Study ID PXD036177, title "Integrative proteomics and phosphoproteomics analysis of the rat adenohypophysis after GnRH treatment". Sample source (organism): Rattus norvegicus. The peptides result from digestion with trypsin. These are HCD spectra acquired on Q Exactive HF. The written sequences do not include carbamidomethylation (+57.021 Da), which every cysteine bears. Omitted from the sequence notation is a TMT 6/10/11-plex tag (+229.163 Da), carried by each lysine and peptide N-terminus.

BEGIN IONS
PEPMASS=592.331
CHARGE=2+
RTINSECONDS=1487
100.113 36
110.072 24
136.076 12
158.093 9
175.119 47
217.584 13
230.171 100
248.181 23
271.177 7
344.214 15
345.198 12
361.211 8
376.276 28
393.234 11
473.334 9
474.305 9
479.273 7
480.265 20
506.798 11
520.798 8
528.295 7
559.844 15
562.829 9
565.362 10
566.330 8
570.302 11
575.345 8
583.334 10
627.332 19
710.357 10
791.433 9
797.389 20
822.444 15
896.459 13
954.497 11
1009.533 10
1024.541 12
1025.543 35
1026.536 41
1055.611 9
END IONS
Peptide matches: {"YTSESVLR": 0.99}
Chemical formula: C49[13C]4H87N12[15N]O17
Calculated monoisotopic mass: 1182.6447 Da
Matched intensity: 37%
Bond coverage: 5 of 7
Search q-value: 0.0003
Protein: RNA-binding protein 45 (Rbm45, Q8CFD1)
Species: Rattus norvegicus
Measured neutral mass: 1182.647 Da
Ion assignments: {"imm Y": 136.076, "y1-NH3": 158.093, "y1": 175.119, "intact tag": 230.171, "y2-NH3": 271.177, "b1": 393.234, "y4": 474.305, "b4": 710.357, "y7": 791.433, "b5": 797.389, "b6": 896.459, "b7": 1009.533}